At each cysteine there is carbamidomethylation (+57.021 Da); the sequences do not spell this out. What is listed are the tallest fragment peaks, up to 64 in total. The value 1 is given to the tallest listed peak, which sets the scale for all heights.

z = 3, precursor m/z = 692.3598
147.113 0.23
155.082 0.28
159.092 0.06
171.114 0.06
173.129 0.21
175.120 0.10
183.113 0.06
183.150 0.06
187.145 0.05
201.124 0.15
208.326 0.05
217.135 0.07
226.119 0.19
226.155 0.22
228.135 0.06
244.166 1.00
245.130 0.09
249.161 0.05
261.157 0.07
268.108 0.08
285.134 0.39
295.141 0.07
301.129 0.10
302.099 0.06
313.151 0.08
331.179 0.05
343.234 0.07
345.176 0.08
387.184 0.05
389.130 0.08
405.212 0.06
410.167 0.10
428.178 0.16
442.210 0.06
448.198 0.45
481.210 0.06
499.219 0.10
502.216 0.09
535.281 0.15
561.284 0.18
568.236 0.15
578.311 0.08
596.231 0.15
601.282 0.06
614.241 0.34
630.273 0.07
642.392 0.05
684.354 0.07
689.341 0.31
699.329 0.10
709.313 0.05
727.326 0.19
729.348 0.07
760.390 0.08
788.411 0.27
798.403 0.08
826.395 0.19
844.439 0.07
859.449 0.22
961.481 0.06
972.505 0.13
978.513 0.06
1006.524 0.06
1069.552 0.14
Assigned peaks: 147.113 y1, 155.082 PG internal, 171.114 VA internal, 217.135 FP-28 internal, 226.119 PGA internal, 226.155 y2-18, 228.135 QV internal, 244.166 y2, 245.130 FP internal, 285.134 b2, 301.129 HY internal, 302.099 DAD internal, 313.151 PGAS internal, 343.234 y3, 345.176 b5(2+), 389.130 SDAD internal, 405.212 YLQ internal, 428.178 PGASD internal, 448.198 b3, 499.219 PGASDA internal, 535.281 y11(2+), 561.284 b4, 642.392 y6, 689.341 b5, 788.411 b6, 844.439 y8, 859.449 b7, 972.505 y10, 1006.524 b8, 1069.552 y11
Potential peptides:
  FHYLQVAFPGASDADLVPK | 99%
Modified residues: none
Chemical formula: C98H143N23O27
Calculated mass: 2074.0524 Da
Precursor mass error: +2.5 ppm
Share of listed intensity explained: 63%
Bonds covered: 13 of 18
From protein: ArfGAP with dual PH domains 1 (ADAP1, A0ABI7W9W0)
Protein positions: 297-315
Organism: Felis catus
Measured neutral mass: 2074.058 Da

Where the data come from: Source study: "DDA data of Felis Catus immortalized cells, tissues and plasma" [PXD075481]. Organism: Felis catus. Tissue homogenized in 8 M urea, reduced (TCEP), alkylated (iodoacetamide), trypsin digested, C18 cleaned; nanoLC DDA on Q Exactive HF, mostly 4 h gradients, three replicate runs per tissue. Sample details: material: brain tissue; health: healthy. The protease here was trypsin. Acquisition details: instrument Q Exactive HF, fragmentation HCD.